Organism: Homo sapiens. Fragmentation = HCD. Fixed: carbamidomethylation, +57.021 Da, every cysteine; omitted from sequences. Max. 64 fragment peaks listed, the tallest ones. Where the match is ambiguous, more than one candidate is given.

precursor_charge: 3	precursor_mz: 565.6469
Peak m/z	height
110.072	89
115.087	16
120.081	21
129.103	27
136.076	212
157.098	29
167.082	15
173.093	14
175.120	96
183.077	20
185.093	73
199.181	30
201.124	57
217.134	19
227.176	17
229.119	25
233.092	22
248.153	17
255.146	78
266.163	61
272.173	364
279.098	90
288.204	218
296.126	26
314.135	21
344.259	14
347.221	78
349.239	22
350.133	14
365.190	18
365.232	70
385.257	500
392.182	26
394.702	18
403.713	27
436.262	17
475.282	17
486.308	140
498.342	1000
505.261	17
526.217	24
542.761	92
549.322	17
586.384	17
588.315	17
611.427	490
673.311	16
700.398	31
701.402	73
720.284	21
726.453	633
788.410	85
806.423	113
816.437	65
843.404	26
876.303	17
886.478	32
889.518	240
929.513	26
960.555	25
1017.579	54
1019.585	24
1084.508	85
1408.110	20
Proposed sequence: HKVPSEGAYDIILPR
Conf.: 99%
Alternatives: none found
Calculated monoisotopic mass: 1693.9152 Da | Matched intensity: 83% | Backbone bonds with an ion: 12 of 14 | Protein match: G-protein coupled receptor family C group 5 member C (GPRC5C, Q9NQ84) | Taxon: Homo sapiens | Observed mass: 1693.919 Da | Order not fixed by the main ion series: H1-K2, P4-S5
Labelled peaks:
imm(H): 110.072
imm(Y): 136.076
internal-PS-28: 157.098
internal-PS-18: 167.082
y1: 175.120
internal-PS: 185.093
internal-II-28: 199.181
internal-DI-28: 201.124
internal-II: 227.176
internal-DI: 229.119
b2-18: 248.153
y2-17: 255.146
b2: 266.163
y2: 272.173
internal-YD: 279.098
internal-PSE-18: 296.126
internal-PSE: 314.135
b3-18: 347.221
b3: 365.232
y3: 385.257
internal-YDI: 392.182
b8^2+: 403.713
y7-18^2+: 436.262
y4: 498.342
b10^2+: 542.761
b5: 549.322
y5: 611.427
y6: 726.453
b8-18: 788.410
b8: 806.423
y7: 889.518
y8: 960.555
y9: 1017.579
b10: 1084.508